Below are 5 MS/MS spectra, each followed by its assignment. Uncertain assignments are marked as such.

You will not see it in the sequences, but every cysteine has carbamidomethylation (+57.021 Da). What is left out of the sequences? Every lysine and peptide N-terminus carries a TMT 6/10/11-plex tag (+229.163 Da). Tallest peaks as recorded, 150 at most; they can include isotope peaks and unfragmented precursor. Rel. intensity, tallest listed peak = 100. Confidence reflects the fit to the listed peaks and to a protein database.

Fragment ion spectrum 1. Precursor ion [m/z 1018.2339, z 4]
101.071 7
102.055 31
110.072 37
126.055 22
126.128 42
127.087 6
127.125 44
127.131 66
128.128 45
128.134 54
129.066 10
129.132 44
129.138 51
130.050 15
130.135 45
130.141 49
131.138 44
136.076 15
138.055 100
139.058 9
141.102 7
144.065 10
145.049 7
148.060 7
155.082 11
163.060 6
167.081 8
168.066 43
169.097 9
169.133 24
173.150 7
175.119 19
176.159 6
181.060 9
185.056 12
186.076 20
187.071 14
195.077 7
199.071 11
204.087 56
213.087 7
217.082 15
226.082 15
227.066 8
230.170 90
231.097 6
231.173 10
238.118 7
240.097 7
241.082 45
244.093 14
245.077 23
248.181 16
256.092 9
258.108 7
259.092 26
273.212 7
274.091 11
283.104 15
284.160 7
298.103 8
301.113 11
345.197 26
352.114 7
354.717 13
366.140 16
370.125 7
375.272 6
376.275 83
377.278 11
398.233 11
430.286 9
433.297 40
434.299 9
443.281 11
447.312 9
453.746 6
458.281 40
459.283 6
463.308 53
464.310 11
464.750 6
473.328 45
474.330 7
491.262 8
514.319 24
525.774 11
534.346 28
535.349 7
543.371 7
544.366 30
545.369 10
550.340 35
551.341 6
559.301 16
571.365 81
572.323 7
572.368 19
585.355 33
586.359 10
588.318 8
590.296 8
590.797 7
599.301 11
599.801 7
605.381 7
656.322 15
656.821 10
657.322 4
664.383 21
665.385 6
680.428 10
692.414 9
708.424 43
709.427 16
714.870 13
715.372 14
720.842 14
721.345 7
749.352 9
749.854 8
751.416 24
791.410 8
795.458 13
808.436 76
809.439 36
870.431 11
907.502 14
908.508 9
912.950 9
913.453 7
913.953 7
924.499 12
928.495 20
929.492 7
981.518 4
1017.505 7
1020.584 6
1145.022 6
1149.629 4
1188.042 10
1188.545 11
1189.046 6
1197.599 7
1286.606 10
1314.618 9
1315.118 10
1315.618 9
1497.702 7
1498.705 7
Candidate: DLLHSEGSENEGPVSSSSSDCRETEELVGSNSSK picked at isotope +2, very high
Ion assignments: 102.055 is E immonium; 110.072 is H immonium; 126.128 is reporter; 127.125 is reporter; 127.131 is reporter; 128.128 is reporter; 128.134 is reporter; 129.132 is reporter; 129.138 is reporter; 130.135 is reporter; 130.141 is reporter; 131.138 is reporter; 230.170 is intact tag; 231.173 is intact tag isotope; 283.104 is NEG-H2O internal; 284.160 is PVS internal; 301.113 is NEG internal; 345.197 is b1; 354.717 is b4 2+; 376.275 is y1; 377.278 is y1 isotope; 398.233 is b5 2+; 430.286 is a2; 453.746 is b6-H2O 2+; 458.281 is b2; 459.283 is b2 isotope; 463.308 is y2; 464.310 is y2 isotope; 491.262 is b7 2+; 525.774 is b8-H2O 2+; 543.371 is a3; 544.366 is a3 isotope; 545.369 is a3 2nd isotope; 550.340 is y3; 551.341 is y3 isotope; 571.365 is b3; 572.368 is b3 isotope; 590.296 is b9-H2O 2+; 590.797 is b9-H2O 2+ isotope; 599.301 is b9 2+; 599.801 is b9 2+ isotope; 656.322 is b10 2+; 656.821 is b10 2+ isotope; 657.322 is b10 2+ 2nd isotope; 664.383 is y4; 665.385 is y4 isotope; 680.428 is a4; 708.424 is b4; 709.427 is b4 isotope; 720.842 is b11 2+; 721.345 is b11 2+ isotope; 749.352 is b12 2+; 749.854 is b12 2+ isotope; 751.416 is y5; 791.410 is y6-NH3; 795.458 is b5; 808.436 is y6; 809.439 is y6 isotope; 907.502 is y7; 908.508 is y7 isotope; 912.950 is y14 2+; 913.453 is y14 2+ isotope; 913.953 is y14 2+ 2nd isotope; 924.499 is b6; 981.518 is b7; 1020.584 is y8; 1149.629 is y9; 1188.042 is y20 2+; 1188.545 is y20 2+ isotope; 1189.046 is y20 2+ 2nd isotope; 1197.599 is b9; 1314.618 is y23 2+; 1315.118 is y23 2+ isotope; 1315.618 is y23 2+ 2nd isotope; 1497.702 is b12; 1498.705 is b12 isotope

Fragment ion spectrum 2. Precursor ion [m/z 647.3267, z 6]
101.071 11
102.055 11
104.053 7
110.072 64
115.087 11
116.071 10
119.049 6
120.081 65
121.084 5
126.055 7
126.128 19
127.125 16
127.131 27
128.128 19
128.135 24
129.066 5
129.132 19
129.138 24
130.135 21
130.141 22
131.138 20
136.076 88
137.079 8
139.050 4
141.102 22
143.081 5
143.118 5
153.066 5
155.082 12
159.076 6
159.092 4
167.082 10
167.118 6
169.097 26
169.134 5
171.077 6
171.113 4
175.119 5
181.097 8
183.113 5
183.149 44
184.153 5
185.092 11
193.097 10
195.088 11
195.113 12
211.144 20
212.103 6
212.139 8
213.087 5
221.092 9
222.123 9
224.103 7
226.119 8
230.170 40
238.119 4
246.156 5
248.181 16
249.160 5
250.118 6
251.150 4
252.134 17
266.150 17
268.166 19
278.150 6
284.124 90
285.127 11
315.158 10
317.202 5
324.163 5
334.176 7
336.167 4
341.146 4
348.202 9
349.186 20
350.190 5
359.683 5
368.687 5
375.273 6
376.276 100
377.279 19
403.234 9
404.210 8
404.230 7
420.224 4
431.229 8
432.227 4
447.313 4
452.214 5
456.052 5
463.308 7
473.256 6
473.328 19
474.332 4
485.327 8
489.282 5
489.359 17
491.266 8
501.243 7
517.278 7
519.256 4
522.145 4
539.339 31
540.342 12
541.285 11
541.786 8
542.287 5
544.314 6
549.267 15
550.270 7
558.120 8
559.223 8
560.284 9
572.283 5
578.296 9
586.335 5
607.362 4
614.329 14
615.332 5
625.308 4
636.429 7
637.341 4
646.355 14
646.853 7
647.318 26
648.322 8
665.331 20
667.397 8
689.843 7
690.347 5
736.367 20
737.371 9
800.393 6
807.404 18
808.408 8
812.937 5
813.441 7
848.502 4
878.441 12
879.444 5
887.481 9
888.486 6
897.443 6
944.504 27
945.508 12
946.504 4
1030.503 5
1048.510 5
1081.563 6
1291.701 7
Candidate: not identified

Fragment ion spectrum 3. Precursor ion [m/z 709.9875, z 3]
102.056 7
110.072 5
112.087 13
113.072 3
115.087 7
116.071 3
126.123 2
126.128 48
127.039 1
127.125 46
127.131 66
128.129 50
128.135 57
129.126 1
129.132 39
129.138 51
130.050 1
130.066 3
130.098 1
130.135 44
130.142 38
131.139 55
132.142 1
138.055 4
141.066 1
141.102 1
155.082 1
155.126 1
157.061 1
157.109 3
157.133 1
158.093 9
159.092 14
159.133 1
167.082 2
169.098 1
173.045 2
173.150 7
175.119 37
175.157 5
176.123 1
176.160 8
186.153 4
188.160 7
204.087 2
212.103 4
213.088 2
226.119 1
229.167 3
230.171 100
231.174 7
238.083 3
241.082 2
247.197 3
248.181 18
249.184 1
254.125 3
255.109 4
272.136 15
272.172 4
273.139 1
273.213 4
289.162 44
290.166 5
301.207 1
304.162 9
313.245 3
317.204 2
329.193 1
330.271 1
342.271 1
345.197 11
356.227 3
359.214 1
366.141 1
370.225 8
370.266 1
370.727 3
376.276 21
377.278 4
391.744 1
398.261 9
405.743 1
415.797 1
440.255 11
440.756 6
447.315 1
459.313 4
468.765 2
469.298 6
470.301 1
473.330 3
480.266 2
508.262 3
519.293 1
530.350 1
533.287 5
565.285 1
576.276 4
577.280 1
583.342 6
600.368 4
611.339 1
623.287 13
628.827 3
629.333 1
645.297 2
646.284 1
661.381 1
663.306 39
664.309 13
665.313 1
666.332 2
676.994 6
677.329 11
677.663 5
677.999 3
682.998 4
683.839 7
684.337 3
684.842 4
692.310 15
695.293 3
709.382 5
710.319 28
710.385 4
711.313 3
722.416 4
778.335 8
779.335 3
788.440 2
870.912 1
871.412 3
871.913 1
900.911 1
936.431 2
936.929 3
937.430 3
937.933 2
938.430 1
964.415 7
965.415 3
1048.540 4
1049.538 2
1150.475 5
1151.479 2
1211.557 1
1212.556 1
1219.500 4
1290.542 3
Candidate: PAANRAS[+79.9663]GEWDSGTENR picked at isotope +1, very high
Ion assignments: 102.056 is E immonium; 112.087 is R-NH3 immonium; 126.123 is reporter; 126.128 is reporter; 127.125 is reporter; 127.131 is reporter; 128.129 is reporter; 128.135 is reporter; 129.126 is reporter; 129.132 is reporter; 129.138 is reporter; 130.135 is reporter; 130.142 is reporter; 131.139 is reporter; 132.142 is reporter isotope; 157.109 is y1-H2O; 158.093 is y1-NH3; 159.092 is W immonium; 175.119 is y1; 176.123 is y1 isotope; 230.171 is intact tag; 231.174 is intact tag isotope; 272.136 is y2-NH3; 273.139 is y2-NH3 isotope; 289.162 is y2; 290.166 is y2 isotope; 370.225 is b5 2+; 370.266 is a2; 370.727 is b5 2+ isotope; 398.261 is b2; 405.743 is b6 2+; 440.255 is b7-H3PO4 2+; 440.756 is b7-H3PO4 2+ isotope; 468.765 is b8-H3PO4 2+; 469.298 is b3; 470.301 is b3 isotope; 533.287 is b9-H3PO4 2+; 576.276 is y5; 577.280 is y5 isotope; 583.342 is b4; 645.297 is y6-H2O; 646.284 is y6-NH3; 663.306 is y6; 664.309 is y6 isotope; 665.313 is y6 2nd isotope; 676.994 is parent-H3PO4 3+; 677.329 is parent-H3PO4 3+ isotope; 677.663 is parent-H3PO4 3+ 2nd isotope; 677.999 is parent-H3PO4 3+ 3rd isotope; 683.839 is b11-H3PO4 2+; 684.337 is b11-H3PO4 2+ isotope; 684.842 is b11-H3PO4 2+ 2nd isotope; 722.416 is b5-NH3; 778.335 is y7; 779.335 is y7 isotope; 870.912 is b15-H3PO4 2+; 871.412 is b15-H3PO4 2+ isotope; 871.913 is b15-H3PO4 2+ 2nd isotope; 964.415 is y8; 965.415 is y8 isotope; 1150.475 is y10; 1151.479 is y10 isotope; 1219.500 is y11-H3PO4; 1290.542 is y12-H3PO4

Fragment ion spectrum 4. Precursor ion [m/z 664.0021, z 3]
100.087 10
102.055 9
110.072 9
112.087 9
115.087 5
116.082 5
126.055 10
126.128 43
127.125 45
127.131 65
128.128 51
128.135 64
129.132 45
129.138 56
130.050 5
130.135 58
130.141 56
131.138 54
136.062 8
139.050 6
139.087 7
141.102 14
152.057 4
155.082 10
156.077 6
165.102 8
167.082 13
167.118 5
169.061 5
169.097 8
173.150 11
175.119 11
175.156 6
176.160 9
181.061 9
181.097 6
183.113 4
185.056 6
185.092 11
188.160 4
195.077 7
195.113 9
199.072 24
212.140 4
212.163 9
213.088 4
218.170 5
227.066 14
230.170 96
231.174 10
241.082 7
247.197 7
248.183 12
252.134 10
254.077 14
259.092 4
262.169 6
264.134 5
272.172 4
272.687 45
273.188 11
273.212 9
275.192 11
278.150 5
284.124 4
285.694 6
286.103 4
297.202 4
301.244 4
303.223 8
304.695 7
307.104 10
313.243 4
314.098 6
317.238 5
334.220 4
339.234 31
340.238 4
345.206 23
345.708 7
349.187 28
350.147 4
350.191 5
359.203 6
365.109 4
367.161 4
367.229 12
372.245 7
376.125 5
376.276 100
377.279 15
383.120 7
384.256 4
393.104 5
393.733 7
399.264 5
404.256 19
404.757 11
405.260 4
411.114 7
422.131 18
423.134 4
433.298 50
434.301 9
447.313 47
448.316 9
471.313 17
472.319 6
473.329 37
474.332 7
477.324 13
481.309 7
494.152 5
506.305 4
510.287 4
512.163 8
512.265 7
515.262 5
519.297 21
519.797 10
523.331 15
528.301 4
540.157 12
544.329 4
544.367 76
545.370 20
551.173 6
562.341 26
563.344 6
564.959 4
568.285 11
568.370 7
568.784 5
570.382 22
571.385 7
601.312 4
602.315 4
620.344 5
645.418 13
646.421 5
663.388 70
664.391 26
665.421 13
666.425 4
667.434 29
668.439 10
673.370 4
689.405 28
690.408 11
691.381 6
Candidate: no reliable match

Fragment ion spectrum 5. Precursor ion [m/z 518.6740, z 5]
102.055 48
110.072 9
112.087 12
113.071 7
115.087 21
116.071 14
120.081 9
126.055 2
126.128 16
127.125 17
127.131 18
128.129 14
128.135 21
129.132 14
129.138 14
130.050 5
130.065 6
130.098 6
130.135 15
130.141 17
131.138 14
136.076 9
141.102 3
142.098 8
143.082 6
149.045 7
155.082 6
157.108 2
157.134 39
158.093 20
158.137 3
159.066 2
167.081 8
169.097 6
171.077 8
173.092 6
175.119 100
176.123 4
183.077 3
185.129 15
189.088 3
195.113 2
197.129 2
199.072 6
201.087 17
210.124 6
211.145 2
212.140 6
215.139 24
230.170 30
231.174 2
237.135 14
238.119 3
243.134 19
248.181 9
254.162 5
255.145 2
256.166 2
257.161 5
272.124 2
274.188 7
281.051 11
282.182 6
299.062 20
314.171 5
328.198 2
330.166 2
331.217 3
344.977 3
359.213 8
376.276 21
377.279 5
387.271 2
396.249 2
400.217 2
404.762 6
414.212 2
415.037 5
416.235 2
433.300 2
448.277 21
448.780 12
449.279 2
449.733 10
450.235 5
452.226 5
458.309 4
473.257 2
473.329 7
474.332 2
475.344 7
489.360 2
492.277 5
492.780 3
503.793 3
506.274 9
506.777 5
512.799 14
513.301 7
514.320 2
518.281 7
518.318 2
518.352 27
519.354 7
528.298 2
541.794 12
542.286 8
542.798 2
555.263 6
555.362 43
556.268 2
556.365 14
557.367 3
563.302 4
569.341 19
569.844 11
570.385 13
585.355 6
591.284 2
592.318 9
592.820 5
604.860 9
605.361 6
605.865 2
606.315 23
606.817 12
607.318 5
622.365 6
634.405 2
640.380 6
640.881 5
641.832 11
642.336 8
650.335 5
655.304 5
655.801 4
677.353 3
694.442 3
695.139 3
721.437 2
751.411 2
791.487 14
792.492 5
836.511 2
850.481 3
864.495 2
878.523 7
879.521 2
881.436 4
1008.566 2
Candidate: ENS[+79.9663]REALAEAALESPRPALVR picked at isotope +1, very high
Ion assignments: 102.055 is E immonium; 112.087 is R-NH3 immonium; 115.087 is AA-CO internal; 126.128 is reporter; 127.125 is reporter; 127.131 is reporter; 128.129 is reporter; 128.135 is reporter; 129.132 is reporter; 129.138 is reporter; 130.135 is reporter; 130.141 is reporter; 131.138 is reporter; 141.102 is PA-CO internal; 143.082 is AA internal; 157.108 is y1-H2O; 157.134 is AL-CO internal; 158.093 is y1-NH3; 158.137 is AL-CO internal isotope; 169.097 is PA internal; 173.092 is EA-CO internal; 175.119 is y1; 176.123 is y1 isotope; 183.077 is EA-H2O internal; 185.129 is AL internal; 201.087 is EA internal; 215.139 is LE-CO internal; 230.170 is intact tag; 231.174 is intact tag isotope; 243.134 is LE internal; 254.162 is PR internal; 256.166 is ALA internal; 257.161 is y2-NH3; 272.124 is AEA internal; 274.188 is y2; 282.182 is PAL internal; 314.171 is EAL internal; 330.166 is LES internal; 331.217 is a1; 359.213 is b1; 387.271 is y3; 396.249 is y7-NH3 2+; 404.762 is y7 2+; 414.212 is b5-H3PO4 2+; 448.277 is y8 2+; 448.780 is y8 2+ isotope; 449.279 is y8 2+ 2nd isotope; 449.733 is b6-H3PO4 2+; 450.235 is b6-H3PO4 2+ isotope; 458.309 is y4; 473.257 is b2; 503.793 is y9-H2O 2+; 506.274 is b7-H3PO4 2+; 506.777 is b7-H3PO4 2+ isotope; 512.799 is y9 2+; 513.301 is y9 2+ isotope; 541.794 is b8-H3PO4 2+; 542.286 is b8-H3PO4 2+ isotope; 555.263 is b7 2+; 555.362 is y5; 556.365 is y5 isotope; 557.367 is y5 2nd isotope; 569.341 is y10 2+; 569.844 is y10 2+ isotope; 604.860 is y11 2+; 605.361 is y11 2+ isotope; 605.865 is y11 2+ 2nd isotope; 606.315 is b9-H3PO4 2+; 606.817 is b9-H3PO4 2+ isotope; 607.318 is b9-H3PO4 2+ 2nd isotope; 634.405 is PRPALV internal; 640.380 is y12 2+; 640.881 is y12 2+ isotope; 641.832 is b10-H3PO4 2+; 642.336 is b10-H3PO4 2+ isotope; 655.304 is b9 2+; 655.801 is b9 2+ isotope; 677.353 is b11-H3PO4 2+; 694.442 is y6-NH3; 791.487 is y7-NH3; 792.492 is y7-NH3 isotope; 878.523 is y8-NH3; 879.521 is y8-NH3 isotope

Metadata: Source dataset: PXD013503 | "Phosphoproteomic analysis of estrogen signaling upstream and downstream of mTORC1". The material is from Homo sapiens. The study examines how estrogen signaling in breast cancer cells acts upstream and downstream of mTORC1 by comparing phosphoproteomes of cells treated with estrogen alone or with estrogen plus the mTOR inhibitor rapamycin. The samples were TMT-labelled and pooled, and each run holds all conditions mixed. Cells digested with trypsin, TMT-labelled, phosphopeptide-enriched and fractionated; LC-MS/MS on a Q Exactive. Instrument used: Q Exactive.